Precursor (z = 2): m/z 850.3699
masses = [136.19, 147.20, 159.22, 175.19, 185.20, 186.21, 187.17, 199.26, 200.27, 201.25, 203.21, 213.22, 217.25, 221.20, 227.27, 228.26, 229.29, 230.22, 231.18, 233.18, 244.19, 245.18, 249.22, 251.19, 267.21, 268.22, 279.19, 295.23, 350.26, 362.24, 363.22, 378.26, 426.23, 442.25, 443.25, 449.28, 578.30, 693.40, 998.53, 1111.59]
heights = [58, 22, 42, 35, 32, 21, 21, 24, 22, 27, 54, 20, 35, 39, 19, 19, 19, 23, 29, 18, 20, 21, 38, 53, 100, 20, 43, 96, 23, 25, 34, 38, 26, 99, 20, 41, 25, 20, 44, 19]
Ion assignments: 147.20 y1, 230.22 y2-H2O, 231.18 y2-NH3, 267.21 a2, 295.23 b2, 362.24 y3, 442.25 b3, 443.25 b3 isotope, 449.28 y4, 578.30 y5, 693.40 y6, 998.53 y9, 1111.59 y10
What it could be:
1. M[Oxidation]FFFLSSMDESNTK	0.98
Mods: oxidation on M1
Chemical formula: C75H110N16O25S2
Precursor mass error: -1.0 ppm
Share of listed intensity explained: 41%
Bonds covered: 9 of 13
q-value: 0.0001
Taxon: Apis mellifera
Neutral mass: 1698.725 Da
Order not fixed by the main ion series: M1-F2, S6-M8, N12-T13

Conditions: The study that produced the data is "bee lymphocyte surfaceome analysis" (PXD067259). Taxonomy: Apis mellifera. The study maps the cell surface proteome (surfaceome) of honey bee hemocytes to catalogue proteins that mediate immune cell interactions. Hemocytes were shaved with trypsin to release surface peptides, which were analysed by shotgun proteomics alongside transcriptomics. Recorded for this sample: material: hemocytes; extract: cell-surface tryptic shaving peptides. Digested with trypsin. Tandem mass spectra were obtained on Orbitrap Exploris 240 by means of HCD fragmentation. Low-resolution MS/MS; allow 0.5 m/z on fragment masses.